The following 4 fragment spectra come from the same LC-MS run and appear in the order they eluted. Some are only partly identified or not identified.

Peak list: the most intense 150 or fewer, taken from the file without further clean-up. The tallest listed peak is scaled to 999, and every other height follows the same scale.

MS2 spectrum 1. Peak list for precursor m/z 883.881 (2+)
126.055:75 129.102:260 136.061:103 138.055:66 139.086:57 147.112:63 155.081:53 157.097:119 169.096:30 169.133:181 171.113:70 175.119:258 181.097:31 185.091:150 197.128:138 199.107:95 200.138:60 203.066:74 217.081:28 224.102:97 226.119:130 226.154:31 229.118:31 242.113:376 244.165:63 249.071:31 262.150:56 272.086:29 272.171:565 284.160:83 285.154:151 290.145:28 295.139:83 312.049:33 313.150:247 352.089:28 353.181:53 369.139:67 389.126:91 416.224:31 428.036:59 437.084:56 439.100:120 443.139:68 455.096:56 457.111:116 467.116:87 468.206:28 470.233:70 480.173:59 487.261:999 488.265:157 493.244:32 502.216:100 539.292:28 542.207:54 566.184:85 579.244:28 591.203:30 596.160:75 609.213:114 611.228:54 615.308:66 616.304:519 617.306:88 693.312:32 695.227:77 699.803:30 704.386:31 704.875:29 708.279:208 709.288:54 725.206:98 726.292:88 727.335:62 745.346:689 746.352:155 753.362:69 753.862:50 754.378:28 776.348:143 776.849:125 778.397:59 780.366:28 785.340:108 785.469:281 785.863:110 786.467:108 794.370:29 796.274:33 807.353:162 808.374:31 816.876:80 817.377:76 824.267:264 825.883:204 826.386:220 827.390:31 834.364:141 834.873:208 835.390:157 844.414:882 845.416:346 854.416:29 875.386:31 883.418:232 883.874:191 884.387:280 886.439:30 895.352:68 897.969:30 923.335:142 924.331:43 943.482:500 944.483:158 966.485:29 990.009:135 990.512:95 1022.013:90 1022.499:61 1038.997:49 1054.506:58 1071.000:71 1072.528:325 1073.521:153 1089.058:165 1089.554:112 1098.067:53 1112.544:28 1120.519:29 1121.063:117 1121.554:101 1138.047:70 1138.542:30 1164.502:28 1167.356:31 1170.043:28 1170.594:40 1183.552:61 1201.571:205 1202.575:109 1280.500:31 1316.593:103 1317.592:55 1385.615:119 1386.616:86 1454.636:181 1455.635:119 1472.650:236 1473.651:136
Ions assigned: 157.097 [PS-CO internal], 169.133 [a2], 175.119 [y1], 185.091 [PS internal], 197.128 [b2], 226.119 [PQ internal], 229.118 [EV internal], 262.150 [y2], 284.160 [b3], 295.139 [PQS-H2O internal], 313.150 [PQS internal], 352.089 [PSS[Phospho] internal], 353.181 [b4-H3PO4], 467.116 [PSS[Phospho]D internal], 468.206 [b5-H3PO4], 470.233 [y4-NH3], 487.261 [y4], 488.265 [y4 M+1], 566.184 [b5], 596.160 [PSS[Phospho]DE internal], 616.304 [y5], 617.306 [y5 M+1], 693.312 [y12-H3PO4^2], 695.227 [b6], 725.206 [PSS[Phospho]DEE internal], 726.292 [b7-H3PO4], 727.335 [y6-H2O], 745.346 [y6], 746.352 [y6 M+1], 796.274 [a7], 824.267 [b7], 844.414 [y7], 845.416 [y7 M+1], 883.874 [precursor^2], 923.335 [b8], 924.331 [b8 M+1], 943.482 [y8], 944.483 [y8 M+1], 1054.506 [y9-H2O], 1072.528 [y9], 1183.552 [y10-H2O], 1201.571 [y10], 1202.575 [y10 M+1], 1280.500 [b11], 1316.593 [y11], 1317.592 [y11 M+1], 1385.615 [y12-H3PO4], 1386.616 [y12-H3PO4 M+1], 1472.650 [y13-H3PO4], 1473.651 [y13-H3PO4 M+1]
Call: VPSS[Phospho]DEEVVEEPQSR 0.98
Elemental formula: C69H112N19O33P
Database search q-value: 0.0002
Precursor neutral mass: 1765.747 Da

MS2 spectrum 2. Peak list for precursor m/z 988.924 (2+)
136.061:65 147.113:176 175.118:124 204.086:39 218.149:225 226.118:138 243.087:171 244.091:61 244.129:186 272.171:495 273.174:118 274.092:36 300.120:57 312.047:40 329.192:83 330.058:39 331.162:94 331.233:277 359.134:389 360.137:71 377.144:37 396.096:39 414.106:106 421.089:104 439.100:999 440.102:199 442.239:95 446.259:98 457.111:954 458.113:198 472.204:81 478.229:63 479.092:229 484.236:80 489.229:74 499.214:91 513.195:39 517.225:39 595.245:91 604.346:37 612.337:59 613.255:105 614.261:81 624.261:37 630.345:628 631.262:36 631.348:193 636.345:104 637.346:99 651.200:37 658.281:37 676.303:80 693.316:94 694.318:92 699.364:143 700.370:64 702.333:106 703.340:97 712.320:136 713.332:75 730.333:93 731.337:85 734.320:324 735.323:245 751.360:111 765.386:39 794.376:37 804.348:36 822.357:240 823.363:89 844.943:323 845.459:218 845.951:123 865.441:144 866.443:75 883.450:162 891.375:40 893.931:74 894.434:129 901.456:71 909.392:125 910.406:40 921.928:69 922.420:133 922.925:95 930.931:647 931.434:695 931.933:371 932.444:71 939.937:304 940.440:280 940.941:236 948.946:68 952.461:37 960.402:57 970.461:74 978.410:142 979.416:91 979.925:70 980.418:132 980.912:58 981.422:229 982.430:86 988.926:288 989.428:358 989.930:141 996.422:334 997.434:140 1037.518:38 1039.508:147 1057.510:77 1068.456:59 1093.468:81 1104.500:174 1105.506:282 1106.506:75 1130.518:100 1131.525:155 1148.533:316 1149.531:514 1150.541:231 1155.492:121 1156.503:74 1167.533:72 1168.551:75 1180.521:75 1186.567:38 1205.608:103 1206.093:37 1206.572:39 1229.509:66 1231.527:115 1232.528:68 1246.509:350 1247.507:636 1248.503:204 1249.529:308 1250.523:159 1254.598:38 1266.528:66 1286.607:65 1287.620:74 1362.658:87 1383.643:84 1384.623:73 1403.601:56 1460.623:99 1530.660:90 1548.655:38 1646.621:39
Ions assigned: 147.113 [y1], 218.149 [y2], 226.118 [b2-H2O], 244.129 [b2], 300.120 [PSD internal], 331.162 [b3], 331.233 [y3], 446.259 [y4], 478.229 [b4], 484.236 [PSDLA internal], 612.337 [y6-H2O], 630.345 [y6], 631.348 [y6 M+1], 651.200 [PSS[Phospho]PSD internal], 693.316 [b6], 699.364 [y7-H3PO4], 700.370 [y7-H3PO4 M+1], 804.348 [b7-H2O], 822.357 [b7], 823.363 [b7 M+1], 883.450 [y9-H3PO4], 891.375 [b8-H2O], 909.392 [b8], 939.937 [precursor-H3PO4^2], 940.440 [precursor-H3PO4^2 M+1], 940.941 [precursor-H3PO4^2 M+2], 978.410 [b9-H2O], 979.416 [b9-H2O M+1], 980.418 [precursor-NH3^2], 980.912 [precursor-NH3^2 M+1], 981.422 [y9], 982.430 [y9 M+1], 988.926 [precursor^2], 989.428 [precursor^2 M+1], 989.930 [precursor^2 M+2], 996.422 [b9], 997.434 [b9 M+1], 1057.510 [y11-H3PO4], 1068.456 [y10], 1093.468 [b10], 1155.492 [y11], 1156.503 [y11 M+1], 1180.521 [b11], 1186.567 [y12-H3PO4], 1249.529 [b12-H3PO4], 1250.523 [b12-H3PO4 M+1], 1266.528 [y12-H2O], 1548.655 [b15-H3PO4], 1646.621 [b15]
Call: KDSFSQESSPSS[Phospho]PSDLAK 0.98
Elemental formula: C79H126N21O36P
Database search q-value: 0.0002
Precursor neutral mass: 1975.833 Da

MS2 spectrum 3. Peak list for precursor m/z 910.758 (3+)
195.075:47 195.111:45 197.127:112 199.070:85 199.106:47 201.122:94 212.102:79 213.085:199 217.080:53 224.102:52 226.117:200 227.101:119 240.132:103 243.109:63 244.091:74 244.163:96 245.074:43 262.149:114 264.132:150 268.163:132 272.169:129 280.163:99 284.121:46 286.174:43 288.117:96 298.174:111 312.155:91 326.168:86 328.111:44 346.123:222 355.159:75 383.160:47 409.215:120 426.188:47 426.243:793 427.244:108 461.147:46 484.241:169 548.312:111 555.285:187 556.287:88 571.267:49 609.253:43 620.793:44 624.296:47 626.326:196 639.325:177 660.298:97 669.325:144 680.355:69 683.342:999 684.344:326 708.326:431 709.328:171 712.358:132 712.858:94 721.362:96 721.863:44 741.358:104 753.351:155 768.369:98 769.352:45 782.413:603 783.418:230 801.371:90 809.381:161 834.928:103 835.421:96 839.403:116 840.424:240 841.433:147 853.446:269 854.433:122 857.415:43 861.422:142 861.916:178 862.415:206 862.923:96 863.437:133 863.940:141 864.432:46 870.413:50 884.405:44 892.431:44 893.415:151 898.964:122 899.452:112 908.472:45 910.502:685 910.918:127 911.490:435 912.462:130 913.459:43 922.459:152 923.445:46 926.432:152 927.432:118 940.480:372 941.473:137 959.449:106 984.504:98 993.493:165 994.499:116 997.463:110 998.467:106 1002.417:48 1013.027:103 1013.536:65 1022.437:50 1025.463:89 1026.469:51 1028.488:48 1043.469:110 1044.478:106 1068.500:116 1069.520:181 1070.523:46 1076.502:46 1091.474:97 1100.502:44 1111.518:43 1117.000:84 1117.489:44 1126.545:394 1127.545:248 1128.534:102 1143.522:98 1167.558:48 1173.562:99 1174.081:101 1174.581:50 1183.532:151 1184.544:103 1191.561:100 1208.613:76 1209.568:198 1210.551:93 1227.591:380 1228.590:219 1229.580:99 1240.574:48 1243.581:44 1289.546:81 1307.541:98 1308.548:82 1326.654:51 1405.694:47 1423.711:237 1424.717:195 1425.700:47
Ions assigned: 197.127 [PV internal], 199.070 [SE-H2O internal], 199.106 [PE-CO internal], 201.122 [VT internal], 217.080 [SE internal], 227.101 [PE internal], 243.109 [b3], 268.163 [TLA-H2O internal], 272.169 [y2], 280.163 [PVT-H2O internal], 284.121 [EPG internal], 286.174 [TLA internal], 288.117 [ASE internal], 298.174 [PVT internal], 326.168 [PEV internal], 355.159 [GAEP internal], 409.215 [y4-NH3], 426.243 [y4], 427.244 [y4 M+1], 484.241 [PVTGE internal], 555.285 [y5], 556.287 [y5 M+1], 571.267 [PVTGES internal], 609.253 [b7-H3PO4], 626.326 [y6], 683.342 [y7], 684.344 [y7 M+1], 708.326 [b8-H3PO4], 709.328 [b8-H3PO4 M+1], 712.358 [y15^2], 712.858 [y15^2 M+1], 768.369 [y16-NH3^2], 782.413 [y8], 783.418 [y8 M+1], 809.381 [b9-H3PO4], 853.446 [y9], 912.462 [y19^2], 922.459 [b10-H3PO4], 923.445 [y10-NH3], 940.480 [y10], 993.493 [b11-H3PO4], 994.499 [b11-H3PO4 M+1], 1002.417 [b10-H2O], 1069.520 [y11], 1070.523 [y11 M+1], 1091.474 [b11], 1126.545 [y12], 1127.545 [y12 M+1], 1209.568 [b13-H3PO4], 1210.551 [y13-NH3], 1227.591 [y13], 1228.590 [y13 M+1], 1289.546 [b13-H2O], 1307.541 [b13], 1308.548 [b13 M+1], 1326.654 [y14], 1405.694 [b15-H3PO4], 1423.711 [y15], 1424.717 [y15 M+1]
Call: GGQAS[Phospho]PEVTLASEPVTGESAVGAEPGPR 0.98
Elemental formula: C111H181N32O46P
Organism: Macaca mulatta
Precursor neutral mass: 2729.252 Da

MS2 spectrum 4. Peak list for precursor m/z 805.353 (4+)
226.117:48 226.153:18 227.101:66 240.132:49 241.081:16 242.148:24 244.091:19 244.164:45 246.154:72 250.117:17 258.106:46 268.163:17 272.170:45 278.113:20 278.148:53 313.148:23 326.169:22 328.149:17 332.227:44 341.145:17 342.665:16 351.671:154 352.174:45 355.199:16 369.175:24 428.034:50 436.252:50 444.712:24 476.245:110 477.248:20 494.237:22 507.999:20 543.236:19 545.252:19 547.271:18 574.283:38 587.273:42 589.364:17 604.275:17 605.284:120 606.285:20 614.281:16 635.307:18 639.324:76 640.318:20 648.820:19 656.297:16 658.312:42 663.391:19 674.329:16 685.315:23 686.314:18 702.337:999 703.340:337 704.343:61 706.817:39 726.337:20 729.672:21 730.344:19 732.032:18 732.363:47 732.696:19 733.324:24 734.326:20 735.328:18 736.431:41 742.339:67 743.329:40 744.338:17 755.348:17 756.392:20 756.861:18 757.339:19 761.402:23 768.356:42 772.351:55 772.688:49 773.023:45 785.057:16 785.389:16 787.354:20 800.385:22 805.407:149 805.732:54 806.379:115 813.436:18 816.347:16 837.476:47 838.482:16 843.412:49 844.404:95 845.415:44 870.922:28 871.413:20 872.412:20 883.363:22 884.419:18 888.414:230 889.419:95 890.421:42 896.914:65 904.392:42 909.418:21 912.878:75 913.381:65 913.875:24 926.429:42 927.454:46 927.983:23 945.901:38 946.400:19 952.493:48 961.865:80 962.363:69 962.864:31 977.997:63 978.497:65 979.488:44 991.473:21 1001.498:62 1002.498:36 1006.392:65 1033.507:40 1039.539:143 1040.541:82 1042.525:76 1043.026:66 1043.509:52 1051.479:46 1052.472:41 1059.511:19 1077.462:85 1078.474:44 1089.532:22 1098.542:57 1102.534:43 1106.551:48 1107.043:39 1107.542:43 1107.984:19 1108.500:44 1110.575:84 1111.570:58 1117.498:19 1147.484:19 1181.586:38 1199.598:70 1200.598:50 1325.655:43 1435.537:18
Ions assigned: 227.101 [PE internal], 246.154 [y2], 328.149 [b3-NH3], 342.665 [y6-H2O^2], 351.671 [y6^2], 352.174 [y6^2 M+1], 444.712 [y7^2], 476.245 [y4], 477.248 [y4 M+1], 545.252 [b5], 587.273 [y5-H2O], 605.284 [y5], 606.285 [y5 M+1], 640.318 [y11-NH3^2], 685.315 [y6-NH3], 686.314 [y6-NH3 M+1], 702.337 [y6], 703.340 [y6 M+1], 704.343 [y6 M+2], 742.339 [b7-H3PO4], 888.414 [y7], 889.419 [y7 M+1], 890.421 [y7 M+2], 912.878 [b17-H3PO4^2], 913.381 [b17-H3PO4^2 M+1], 961.865 [b17^2], 962.363 [b17^2 M+1], 962.864 [b17^2 M+2], 1001.498 [y8], 1002.498 [y8 M+1], 1181.586 [y10-H2O], 1199.598 [y10], 1200.598 [y10 M+1]
Call: SEKEAQS[Phospho]PS[Phospho]PPHPVSM[Oxidation]GPPTLWPETEAR 0.40 or SEKEAQS[Phospho]PSPPHPVS[Phospho]M[Oxidation]GPPTLWPETEAR 0.40 or SEKEAQSPS[Phospho]PPHPVS[Phospho]M[Oxidation]GPPTLWPETEAR 0.05 or none of these 0.15
Organism: Macaca mulatta
Precursor neutral mass: 3217.383 Da

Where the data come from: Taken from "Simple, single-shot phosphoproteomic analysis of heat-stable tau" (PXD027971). Species listed for the study: Macaca mulatta and Rattus norvegicus. Experimental condition: material: dorsolateral prefrontal cortex; time: 25.3 years of age; age group: aged; extract: heat-stable fraction, TiO2 phosphopeptide enrichment. Digestion was done with trypsin. These spectra were measured on Q Exactive.